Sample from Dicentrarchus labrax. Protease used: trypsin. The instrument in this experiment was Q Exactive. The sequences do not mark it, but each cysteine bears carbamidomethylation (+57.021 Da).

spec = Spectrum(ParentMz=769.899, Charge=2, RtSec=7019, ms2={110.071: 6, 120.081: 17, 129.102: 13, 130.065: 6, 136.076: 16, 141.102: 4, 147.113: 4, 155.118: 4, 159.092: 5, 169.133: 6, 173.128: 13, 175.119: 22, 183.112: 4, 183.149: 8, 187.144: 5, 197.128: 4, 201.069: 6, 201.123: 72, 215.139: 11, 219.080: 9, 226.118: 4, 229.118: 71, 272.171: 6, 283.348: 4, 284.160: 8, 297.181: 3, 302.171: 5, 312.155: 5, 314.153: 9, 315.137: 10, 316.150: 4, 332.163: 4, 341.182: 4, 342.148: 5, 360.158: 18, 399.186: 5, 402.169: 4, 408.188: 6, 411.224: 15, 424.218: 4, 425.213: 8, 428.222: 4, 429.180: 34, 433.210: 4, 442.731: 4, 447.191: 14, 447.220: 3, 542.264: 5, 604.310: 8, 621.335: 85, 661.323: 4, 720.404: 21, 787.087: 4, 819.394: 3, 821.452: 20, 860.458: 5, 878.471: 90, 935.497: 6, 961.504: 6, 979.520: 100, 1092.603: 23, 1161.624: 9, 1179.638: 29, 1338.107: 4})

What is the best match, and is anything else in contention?
DLMSLTGTVPVSYR [confident, 99%]

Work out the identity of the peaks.
979.520 is y9 | 878.471 is y8 | 621.335 is y5 | 201.123 is a2 | 229.118 is b2 | 429.180 is b4-18 | 1179.638 is y11 | 1092.603 is y10 | 175.119 is y1 | 720.404 is y6 | 821.452 is y7 | 360.158 is b3 | 136.076 is immonium Y | 447.191 is b4 | 215.139 is internal LT | 1161.624 is y11-18 | 219.080 is internal MS | 604.310 is y5-17 | 425.213 is y3 | 284.160 is internal PVS | 961.504 is y9-18 | 201.069 is internal MS-18 | 408.188 is y3-17 | 169.133 is internal VP-28 | 542.264 is b5-18 | 860.458 is y8-18 | 342.148 is b3-18 | 302.171 is internal SLT | 187.144 is internal LT-28 | 433.210 is internal MSLT | 661.323 is b6 | 332.163 is a3 | 197.128 is internal VP | 447.220 is internal PVSY | 819.394 is b8

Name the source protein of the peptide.
Tumor susceptibility 101a (tsg101a, A0A8P4GN02), residues 54 to 67.